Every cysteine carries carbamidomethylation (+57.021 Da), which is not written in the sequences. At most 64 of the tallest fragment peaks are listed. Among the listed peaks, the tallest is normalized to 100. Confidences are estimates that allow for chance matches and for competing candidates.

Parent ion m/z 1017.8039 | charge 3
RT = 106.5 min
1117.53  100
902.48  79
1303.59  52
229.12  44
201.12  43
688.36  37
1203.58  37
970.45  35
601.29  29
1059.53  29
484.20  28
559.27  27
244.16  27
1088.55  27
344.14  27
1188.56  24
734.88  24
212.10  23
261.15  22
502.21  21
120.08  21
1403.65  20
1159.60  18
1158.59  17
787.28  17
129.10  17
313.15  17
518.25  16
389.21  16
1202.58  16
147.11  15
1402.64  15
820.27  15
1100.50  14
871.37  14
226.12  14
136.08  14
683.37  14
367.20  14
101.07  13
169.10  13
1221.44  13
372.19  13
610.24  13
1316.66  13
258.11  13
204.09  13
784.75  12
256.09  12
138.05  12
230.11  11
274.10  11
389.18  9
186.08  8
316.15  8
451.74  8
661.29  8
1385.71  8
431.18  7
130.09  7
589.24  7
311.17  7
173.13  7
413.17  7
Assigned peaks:
m/z 147.11: y1
m/z 261.15: y2
m/z 389.21: y3
m/z 518.25: y4
m/z 688.36: y6
m/z 1117.53: y10
m/z 559.27: y10^2
m/z 1188.56: y11
m/z 1303.59: y12
m/z 229.12: b2
m/z 344.14: b3
m/z 431.18: b4
m/z 502.21: b5
m/z 589.24: b6
m/z 871.37: b9
m/z 970.45: b10
m/z 129.10: y1-H2O
m/z 130.09: y1-NH3
m/z 372.19: y3-NH3
m/z 1100.50: y10-NH3
m/z 413.17: b4-H2O
m/z 484.20: b5-H2O
m/z 201.12: a2
m/z 316.15: a3
m/z 169.10: int. AP
m/z 212.10: int. PN
m/z 226.12: int. PQ
m/z 230.11: int. TQ
m/z 256.09: int. DSA-H2O
m/z 258.11: int. EQ
m/z 274.10: int. DSA
m/z 313.15: int. ASGP
m/z 389.18: int. SMGL
m/z 101.07: imm. Q
m/z 120.08: imm. F
Possible identities:
  DLDSASGPQVSNFTQTVDAPNSMGLEQNK via the M+1 peak: 75%
  DLDSASGPQVSN(deam)FTQTVDAPNSMGLEQNK: 5%
Neutral mass: 3050.390 Da (M+1 peak)

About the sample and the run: The origin of the sample is Homo sapiens. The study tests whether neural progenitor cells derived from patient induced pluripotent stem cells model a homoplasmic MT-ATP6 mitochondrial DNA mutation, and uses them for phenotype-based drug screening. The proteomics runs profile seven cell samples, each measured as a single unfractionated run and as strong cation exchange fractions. Recorded for this sample: method: strong cation exchange fractionation; extract: strong cation exchange peptide fraction; fraction: SCX fraction 2. The digesting enzyme was trypsin. The peptide ions were fragmented by HCD.